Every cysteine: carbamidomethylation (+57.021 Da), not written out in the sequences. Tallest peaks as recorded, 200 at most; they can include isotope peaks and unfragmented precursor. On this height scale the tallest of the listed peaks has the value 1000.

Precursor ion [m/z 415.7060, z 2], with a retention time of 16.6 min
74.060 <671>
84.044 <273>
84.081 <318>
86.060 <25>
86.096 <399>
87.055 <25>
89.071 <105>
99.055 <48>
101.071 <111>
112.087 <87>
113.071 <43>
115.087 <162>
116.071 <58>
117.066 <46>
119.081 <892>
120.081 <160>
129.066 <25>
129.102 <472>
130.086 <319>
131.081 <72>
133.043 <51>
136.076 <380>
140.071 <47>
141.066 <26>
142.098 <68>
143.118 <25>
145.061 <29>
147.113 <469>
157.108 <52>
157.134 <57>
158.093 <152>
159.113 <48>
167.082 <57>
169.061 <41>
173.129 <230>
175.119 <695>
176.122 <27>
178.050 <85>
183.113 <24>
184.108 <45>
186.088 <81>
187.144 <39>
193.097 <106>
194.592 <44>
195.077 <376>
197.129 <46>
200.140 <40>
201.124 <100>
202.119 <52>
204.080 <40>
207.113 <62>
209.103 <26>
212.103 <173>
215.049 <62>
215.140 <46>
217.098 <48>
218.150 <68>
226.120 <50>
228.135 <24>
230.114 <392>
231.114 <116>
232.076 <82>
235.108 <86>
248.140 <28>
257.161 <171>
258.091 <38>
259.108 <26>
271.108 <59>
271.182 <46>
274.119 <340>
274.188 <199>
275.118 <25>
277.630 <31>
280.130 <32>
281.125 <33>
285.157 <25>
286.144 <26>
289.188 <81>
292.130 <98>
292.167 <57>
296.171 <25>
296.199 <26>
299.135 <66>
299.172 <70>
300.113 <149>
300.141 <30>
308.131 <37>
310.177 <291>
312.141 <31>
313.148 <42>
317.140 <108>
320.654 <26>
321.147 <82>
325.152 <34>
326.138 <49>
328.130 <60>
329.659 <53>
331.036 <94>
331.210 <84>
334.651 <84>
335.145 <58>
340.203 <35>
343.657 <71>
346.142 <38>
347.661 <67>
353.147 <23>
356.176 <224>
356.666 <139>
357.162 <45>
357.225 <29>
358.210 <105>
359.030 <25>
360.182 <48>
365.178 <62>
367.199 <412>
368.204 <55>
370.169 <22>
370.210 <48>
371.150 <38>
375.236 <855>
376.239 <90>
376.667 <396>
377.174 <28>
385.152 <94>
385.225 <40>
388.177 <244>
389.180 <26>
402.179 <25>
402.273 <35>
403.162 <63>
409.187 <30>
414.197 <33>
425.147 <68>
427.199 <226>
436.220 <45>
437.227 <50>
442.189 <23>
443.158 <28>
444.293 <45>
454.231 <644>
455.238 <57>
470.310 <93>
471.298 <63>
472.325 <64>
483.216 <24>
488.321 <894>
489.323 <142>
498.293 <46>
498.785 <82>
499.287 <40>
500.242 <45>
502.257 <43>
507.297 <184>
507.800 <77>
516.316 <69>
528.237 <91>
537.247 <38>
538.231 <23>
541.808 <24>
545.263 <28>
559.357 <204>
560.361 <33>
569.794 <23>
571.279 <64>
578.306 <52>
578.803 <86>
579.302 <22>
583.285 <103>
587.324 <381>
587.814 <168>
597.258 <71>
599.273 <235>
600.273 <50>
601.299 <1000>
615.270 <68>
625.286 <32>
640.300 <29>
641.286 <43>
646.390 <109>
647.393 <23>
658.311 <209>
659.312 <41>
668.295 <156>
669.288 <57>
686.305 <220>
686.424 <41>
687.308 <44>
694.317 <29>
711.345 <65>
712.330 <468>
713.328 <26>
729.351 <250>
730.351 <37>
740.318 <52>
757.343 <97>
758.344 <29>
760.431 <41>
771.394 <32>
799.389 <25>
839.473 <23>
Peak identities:
74.060	a1
84.044	Q-NH3 immonium
84.081	K-NH3 immonium
101.071	Q immonium
120.081	F immonium
129.102	y1-H2O
130.086	y1-NH3
136.076	Y immonium
147.113	y1
202.119	a2
212.103	b2-H2O
230.114	b2
274.119	internal FSG-H2O
292.130	internal FSG
292.167	y2-H2O
310.177	y2
356.176	y6-H2O^2+
356.666	y6-NH3^2+
365.178	y6^2+
367.199	y3
368.204	y3 iso1
436.220	y4-H2O
454.231	y4
455.238	y4 iso1
583.285	y5-H2O
601.299	y5
711.345	y6-H2O
712.330	y6-NH3
713.328	y6-NH3 iso1
Proposed peptide: TQFSGYK
Chance of being right: 99%
Theoretical neutral mass: 829.3970 Da
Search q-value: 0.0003
Observed mass: 829.397 Da
Residues whose order the peaks leave open: none
Likely co-fragmented peptide: ACRPNSALTVR (3+), giving y1 175.119, b2 232.076, y2 274.188, y3 375.236, b3 388.177, y4 488.321, y5 559.357, b5 599.273, y6 646.390, b6 686.305, b7 757.343, y7 760.431

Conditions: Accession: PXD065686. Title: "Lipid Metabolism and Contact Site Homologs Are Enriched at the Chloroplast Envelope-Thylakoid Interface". The specimen is from Lathyrus oleraceus. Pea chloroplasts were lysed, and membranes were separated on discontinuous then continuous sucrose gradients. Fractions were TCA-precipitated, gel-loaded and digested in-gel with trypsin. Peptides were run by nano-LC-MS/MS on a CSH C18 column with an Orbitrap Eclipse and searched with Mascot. Sample details: material: chloroplast membrane fraction; extract: sucrose gradient membrane fraction, in-gel tryptic digest. Enzyme used for proteolysis: trypsin. The spectra were recorded on Orbitrap Eclipse.